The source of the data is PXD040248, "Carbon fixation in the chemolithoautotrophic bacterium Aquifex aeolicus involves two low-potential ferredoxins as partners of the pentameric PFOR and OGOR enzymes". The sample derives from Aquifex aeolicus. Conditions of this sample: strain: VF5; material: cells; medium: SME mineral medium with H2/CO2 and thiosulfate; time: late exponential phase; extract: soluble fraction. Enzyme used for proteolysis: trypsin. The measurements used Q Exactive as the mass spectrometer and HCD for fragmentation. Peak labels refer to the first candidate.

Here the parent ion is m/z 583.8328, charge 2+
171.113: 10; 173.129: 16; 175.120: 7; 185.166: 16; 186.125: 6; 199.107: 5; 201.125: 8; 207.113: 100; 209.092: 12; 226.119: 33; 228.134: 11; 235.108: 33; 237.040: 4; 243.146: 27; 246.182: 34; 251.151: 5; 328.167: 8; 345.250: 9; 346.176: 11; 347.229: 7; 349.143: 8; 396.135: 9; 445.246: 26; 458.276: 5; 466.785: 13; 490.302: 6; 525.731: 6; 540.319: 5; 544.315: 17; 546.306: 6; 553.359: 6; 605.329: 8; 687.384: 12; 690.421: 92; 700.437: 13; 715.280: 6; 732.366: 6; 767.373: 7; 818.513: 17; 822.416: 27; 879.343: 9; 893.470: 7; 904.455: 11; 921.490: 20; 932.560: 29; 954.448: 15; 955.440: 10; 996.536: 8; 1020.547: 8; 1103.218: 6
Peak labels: y2 +VK (246.182); y3 +V (345.250); y6 +PTF (690.421); y7 +K (818.513); y8 +N (932.560); y8^2 (466.785); y9^2 +F (540.319); b2 +SF (235.108); b7 (822.416); b8 +V (921.490); b9 +V (1020.547); y8-NH3^2 (458.276); b8-NH3 (904.455); a2 (207.113); int. PT-CO (171.113); int. PT (199.107); int. NK (243.146); int. PTF-H2O (328.167); int. PTF (346.176); int. PTFV (445.246); int. PTFVV (544.315)
Call: SFNKPTFVVK (high)
Calculated mass: 1165.6495 Da | Mass error: +1.3 ppm | Bond coverage: 7 of 9 | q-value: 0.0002 | Organism: Aquifex aeolicus | Observed mass: 1165.651 Da | Residues the ladder does not order: P5-F7